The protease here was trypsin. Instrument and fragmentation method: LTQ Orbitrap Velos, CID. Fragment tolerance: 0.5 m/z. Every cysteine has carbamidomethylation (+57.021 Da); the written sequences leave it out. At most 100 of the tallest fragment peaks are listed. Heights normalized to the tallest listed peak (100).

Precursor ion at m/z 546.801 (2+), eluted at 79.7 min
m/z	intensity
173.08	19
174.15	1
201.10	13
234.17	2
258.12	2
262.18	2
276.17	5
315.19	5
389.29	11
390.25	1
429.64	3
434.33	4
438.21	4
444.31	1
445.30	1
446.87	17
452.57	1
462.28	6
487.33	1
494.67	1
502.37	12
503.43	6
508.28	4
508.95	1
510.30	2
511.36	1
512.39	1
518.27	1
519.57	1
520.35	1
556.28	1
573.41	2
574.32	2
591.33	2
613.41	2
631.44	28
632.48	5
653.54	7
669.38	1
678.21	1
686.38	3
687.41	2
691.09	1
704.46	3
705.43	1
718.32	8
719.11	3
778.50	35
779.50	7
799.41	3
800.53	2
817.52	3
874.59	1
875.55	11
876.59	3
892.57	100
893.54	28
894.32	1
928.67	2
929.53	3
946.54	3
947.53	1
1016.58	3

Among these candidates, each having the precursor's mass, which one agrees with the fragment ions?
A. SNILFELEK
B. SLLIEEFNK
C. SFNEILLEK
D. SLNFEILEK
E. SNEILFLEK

Answer: D, SLNFEILEK. Ion matches (b and y): 9 for A, 8 for B, 9 for C, 15 for D and 7 for E.

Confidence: 0.99
Peak assignments: 173.08 a2+, 201.10 b2+, 258.12 y2-H2O+, 276.17 y2+, 315.19 b3+, 389.29 y3+, 390.25 y3+ M+1, 434.33 a4+, 446.87 y7++, 462.28 b4+, 502.37 y4+, 591.33 b5+, 631.44 y5+, 632.48 y5+ M+1, 686.38 b6-H2O+, 704.46 b6+, 705.43 b6+ M+1, 778.50 y6+, 779.50 y6+ M+1, 799.41 b7-H2O+, 817.52 b7+, 875.55 y7-NH3+, 876.59 y7-NH3+ M+1, 892.57 y7+, 893.54 y7+ M+1, 929.53 b8-NH3+, 946.54 b8+, 947.53 b8+ M+1